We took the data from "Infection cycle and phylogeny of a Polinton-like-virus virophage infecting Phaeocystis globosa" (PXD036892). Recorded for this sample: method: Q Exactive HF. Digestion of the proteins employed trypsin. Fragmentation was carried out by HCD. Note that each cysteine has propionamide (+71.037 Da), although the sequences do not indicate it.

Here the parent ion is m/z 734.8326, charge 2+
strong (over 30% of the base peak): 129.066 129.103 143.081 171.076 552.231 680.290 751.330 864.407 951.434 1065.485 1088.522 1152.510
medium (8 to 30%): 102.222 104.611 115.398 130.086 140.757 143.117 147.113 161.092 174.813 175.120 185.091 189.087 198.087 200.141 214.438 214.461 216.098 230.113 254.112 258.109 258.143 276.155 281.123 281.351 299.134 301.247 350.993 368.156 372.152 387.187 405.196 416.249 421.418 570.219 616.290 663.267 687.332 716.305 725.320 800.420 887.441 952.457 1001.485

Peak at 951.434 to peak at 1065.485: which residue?
gap=114.051; residue=asparagine (N); residue mass=114.043

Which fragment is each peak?
y6+ 751.330, y1-H2O+ 129.103, y8+ 951.434, y9+ 1065.485, y10+ 1152.510, y4+ 552.231, b2+ 129.066, y5+ 680.290, int ST-H2O 171.076, y7+ 864.407, y10-CH4SO+ 1088.522, b4-H2O+ 299.134, b3+ 216.098, y1+ 147.113, y6-CH4SO+ 687.332, y9-CH4SO+ 1001.485, int ST-CO 161.092, y8-CH4SO+ 887.441, y2+ 276.155, b3-H2O+ 198.087, y1-NH3+ 130.086, int ST 189.087, y5-NH3+ 663.267, y2-H2O+ 258.143, y3+ 405.196, y5-CH4SO+ 616.290, y3-H2O+ 387.187

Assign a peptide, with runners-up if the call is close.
{"GASTSNSLAQM[Oxidation]EEK": "secure"}

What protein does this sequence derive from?
Uncharacterized protein (PANT1444_LOCUS11001, A0A7S0HQF5, Phaeocystis antarctica), residues 398 to 411.

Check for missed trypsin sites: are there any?
Count: 0.

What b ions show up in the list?
b2 and b3.

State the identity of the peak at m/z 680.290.
It is y5+ at m/z 680.290: the last 5 residues (QMEEK), charge 1+.